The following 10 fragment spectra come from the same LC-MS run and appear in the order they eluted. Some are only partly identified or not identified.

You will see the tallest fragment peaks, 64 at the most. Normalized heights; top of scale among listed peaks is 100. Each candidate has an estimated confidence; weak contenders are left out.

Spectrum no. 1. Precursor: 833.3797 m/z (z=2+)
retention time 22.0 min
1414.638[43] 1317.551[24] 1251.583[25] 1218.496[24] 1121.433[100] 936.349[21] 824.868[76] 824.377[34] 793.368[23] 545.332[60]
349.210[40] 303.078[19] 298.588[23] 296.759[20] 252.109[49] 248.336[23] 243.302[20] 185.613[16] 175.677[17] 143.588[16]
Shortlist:
  HNYTW(diox)SDGQPVTTK [long shot]
Matched peaks: 252.109 [b2], 349.210 [y3], 545.332 [y5], 824.377 [p-H2O²⁺], 824.868 [p-NH3²⁺], 936.349 [b7], 1121.433 [b9], 1218.496 [b10], 1251.583 [y11], 1317.551 [b11], 1414.638 [y12]

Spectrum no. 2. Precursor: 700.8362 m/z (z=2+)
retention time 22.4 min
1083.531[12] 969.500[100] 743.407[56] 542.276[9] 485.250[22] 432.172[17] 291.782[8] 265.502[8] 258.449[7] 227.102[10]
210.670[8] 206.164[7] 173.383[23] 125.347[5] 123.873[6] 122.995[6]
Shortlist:
  TSENPEPSLAEAR [very likely]
Explained intensity: 74%
Peptide ends: one end was not made by the enzyme
Matched peaks: 227.102 [int PE], 432.172 [b4], 485.250 [y9²⁺], 542.276 [y10²⁺], 743.407 [y7], 969.500 [y9], 1083.531 [y10]

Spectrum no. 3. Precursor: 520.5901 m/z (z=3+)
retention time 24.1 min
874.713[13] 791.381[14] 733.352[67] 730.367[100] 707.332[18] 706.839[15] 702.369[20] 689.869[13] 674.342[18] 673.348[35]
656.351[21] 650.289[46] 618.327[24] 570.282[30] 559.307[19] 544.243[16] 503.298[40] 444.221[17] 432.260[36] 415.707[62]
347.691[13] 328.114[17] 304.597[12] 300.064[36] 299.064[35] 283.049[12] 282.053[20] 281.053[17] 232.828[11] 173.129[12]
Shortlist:
  GRFPTGGGPN(deam)DAGLSR [very likely]
Explained intensity: 52%
Matched peaks: 328.114 [int PN(deam)D], 415.707 [y8²⁺], 432.260 [y4], 444.221 [y9²⁺], 503.298 [y5], 559.307 [b5], 618.327 [y6], 673.348 [b7], 730.367 [b8], 733.352 [y7]

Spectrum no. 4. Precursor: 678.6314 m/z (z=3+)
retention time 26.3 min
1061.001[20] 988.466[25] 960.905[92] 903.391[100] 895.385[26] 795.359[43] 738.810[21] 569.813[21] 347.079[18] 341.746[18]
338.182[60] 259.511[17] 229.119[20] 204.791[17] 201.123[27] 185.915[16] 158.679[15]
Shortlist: none found

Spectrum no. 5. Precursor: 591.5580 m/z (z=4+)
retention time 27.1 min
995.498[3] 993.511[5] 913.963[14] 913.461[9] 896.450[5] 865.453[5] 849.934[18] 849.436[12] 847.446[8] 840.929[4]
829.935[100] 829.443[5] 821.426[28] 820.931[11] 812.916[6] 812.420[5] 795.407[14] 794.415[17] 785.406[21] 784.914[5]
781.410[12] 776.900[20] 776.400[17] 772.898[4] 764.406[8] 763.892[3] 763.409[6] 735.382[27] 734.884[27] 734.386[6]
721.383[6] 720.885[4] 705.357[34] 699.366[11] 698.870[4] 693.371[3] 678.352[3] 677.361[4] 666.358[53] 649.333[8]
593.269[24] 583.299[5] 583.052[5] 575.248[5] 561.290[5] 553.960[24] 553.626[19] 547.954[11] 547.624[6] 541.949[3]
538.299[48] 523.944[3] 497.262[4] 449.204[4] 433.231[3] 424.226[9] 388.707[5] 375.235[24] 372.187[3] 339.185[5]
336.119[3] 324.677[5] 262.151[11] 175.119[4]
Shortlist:
  KQN(deam)GYIPGVRPGQATQ(deam)QYLSR [toss-up]
  KQN(deam)GYIPGVRPGQ(deam)ATQQYLSR [long shot]
  KQ(deam)NGYIPGVRPGQATQ(deam)QYLSR [long shot]
  KQ(deam)NGYIPGVRPGQ(deam)ATQQYLSR [long shot]
Matched peaks (top candidate): 175.119 [y1], 262.151 [y2], 324.677 [y5-H2O²⁺], 336.119 [int N(deam)GY], 372.187 [b3], 375.235 [y3], 449.204 [int N(deam)GYI], 538.299 [y4], 553.626 [y15³⁺], 553.960 [y15³⁺ iso1], 575.248 [b5-NH3], 649.333 [y5-NH3], 666.358 [y5], 677.361 [a6], 698.870 [b13²⁺], 705.357 [b6], 734.386 [b14²⁺], 772.898 [y14-NH3²⁺], 776.400 [b15-NH3²⁺], 776.900 [b15-NH3²⁺ iso1], 781.410 [y14²⁺], 784.914 [b15²⁺], 795.407 [y6], 820.931 [y15-H2O²⁺], 821.426 [y15-NH3²⁺], 829.935 [y15²⁺], 840.929 [b16-NH3²⁺], 849.436 [b16²⁺], 849.934 [b16²⁺ iso1], 896.450 [y7], 913.461 [b17²⁺], 913.963 [b17²⁺ iso1]

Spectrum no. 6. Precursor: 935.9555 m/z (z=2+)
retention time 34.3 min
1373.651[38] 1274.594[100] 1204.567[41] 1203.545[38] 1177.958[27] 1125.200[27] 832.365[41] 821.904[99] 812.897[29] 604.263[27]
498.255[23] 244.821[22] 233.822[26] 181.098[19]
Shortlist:
  VEPTAVAEEIN(deam)IEGDQR [likely]
  VEPTAVAEEINIEGDQ(deam)R [long shot]
Matched peaks (top candidate): 498.255 [b5], 604.263 [y5], 812.897 [y15-H2O²⁺], 821.904 [y15²⁺], 832.365 [y7], 1203.545 [y10], 1274.594 [y11], 1373.651 [y12]

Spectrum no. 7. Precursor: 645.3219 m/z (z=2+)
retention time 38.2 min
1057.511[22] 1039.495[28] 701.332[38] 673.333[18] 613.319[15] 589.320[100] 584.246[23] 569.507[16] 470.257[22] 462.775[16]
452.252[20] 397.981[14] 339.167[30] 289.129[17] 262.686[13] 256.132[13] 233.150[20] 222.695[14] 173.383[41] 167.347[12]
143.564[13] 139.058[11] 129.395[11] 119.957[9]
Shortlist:
  GGVSWDVPSATLT [toss-up]
Matched peaks: 233.150 [y2], 470.257 [int PSATL], 584.246 [b6-H2O], 589.320 [y6], 673.333 [a7], 701.332 [b7], 1039.495 [b11-H2O], 1057.511 [b11]

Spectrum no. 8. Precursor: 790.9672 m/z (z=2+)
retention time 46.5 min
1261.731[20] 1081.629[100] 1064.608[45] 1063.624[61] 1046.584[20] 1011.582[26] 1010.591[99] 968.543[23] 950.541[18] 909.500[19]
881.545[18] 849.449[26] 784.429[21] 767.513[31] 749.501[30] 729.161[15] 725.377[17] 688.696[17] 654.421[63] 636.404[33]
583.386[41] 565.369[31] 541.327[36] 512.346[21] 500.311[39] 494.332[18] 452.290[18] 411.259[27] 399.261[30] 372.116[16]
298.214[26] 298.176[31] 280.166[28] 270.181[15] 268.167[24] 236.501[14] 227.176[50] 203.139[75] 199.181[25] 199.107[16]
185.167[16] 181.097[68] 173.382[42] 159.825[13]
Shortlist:
  LLATLAALNEAPTVIA [near certain]
Explained intensity: 74%
Peptide ends: one end was not made by the enzyme
Matched peaks: 181.097 [int PT-H2O], 199.107 [int PT], 199.181 [a2], 203.139 [y2], 227.176 [b2], 280.166 [int PTV-H2O], 298.176 [int PTV], 298.214 [b3], 399.261 [b4], 411.259 [int PTVI], 494.332 [b5-H2O], 500.311 [y5], 512.346 [b5], 565.369 [b6-H2O], 583.386 [b6], 636.404 [b7-H2O], 654.421 [b7], 749.501 [b8-H2O], 767.513 [b8], 881.545 [b9], 909.500 [y9-H2O], 1010.591 [b10], 1063.624 [b11-H2O], 1064.608 [b11-NH3], 1081.629 [b11], 1261.731 [b13-H2O]

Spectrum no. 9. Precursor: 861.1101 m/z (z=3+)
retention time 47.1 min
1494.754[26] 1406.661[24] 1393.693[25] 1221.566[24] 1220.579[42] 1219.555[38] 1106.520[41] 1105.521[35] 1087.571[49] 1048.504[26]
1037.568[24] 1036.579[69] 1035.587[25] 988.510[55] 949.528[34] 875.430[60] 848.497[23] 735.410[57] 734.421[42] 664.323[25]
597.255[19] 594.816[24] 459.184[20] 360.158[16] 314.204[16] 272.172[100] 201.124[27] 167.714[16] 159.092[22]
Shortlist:
  YPNTTINAIVTGDGQSTLGALQ(deam)AFK [likely]
Matched peaks: 201.124 [int VT], 459.184 [b4-NH3], 735.410 [y7], 848.497 [y8], 875.430 [b8], 949.528 [y9], 988.510 [b9], 1036.579 [y10], 1087.571 [b10], 1393.693 [y14], 1494.754 [y15]

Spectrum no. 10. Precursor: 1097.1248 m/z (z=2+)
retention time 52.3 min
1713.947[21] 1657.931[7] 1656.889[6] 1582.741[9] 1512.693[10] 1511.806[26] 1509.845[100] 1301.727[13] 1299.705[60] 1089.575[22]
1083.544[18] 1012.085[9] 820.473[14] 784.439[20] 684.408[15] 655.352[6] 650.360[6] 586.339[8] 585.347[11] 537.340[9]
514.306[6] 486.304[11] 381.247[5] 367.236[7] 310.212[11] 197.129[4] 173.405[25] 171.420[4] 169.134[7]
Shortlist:
  AVPVLGFPIPLPGDAFQVLSR [very likely]
Explained intensity: 66%
Peptide ends: one end was not made by the enzyme
Matched peaks: 169.134 [int VP-CO], 197.129 [int VP], 310.212 [int PVL], 367.236 [b4], 514.306 [int PVLGF], 537.340 [b6], 585.347 [y5-NH3], 650.360 [y12²⁺], 684.408 [b7], 820.473 [y7], 1012.085 [y19²⁺], 1089.575 [y10], 1299.705 [y12], 1509.845 [y14], 1656.889 [y15], 1713.947 [y16]

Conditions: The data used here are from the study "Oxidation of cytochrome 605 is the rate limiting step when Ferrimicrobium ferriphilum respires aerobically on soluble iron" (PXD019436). Taxonomy: Ferrimicrobium acidiphilum DSM 19497. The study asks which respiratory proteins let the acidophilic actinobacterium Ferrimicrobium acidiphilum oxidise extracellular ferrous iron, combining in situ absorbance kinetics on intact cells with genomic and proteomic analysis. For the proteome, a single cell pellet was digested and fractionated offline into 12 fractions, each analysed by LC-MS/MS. The sample: strain: DSM 19497; material: cells. Proteins were proteolysed with trypsin. Spectra were acquired by HCD fragmentation; the instrument was Orbitrap Fusion.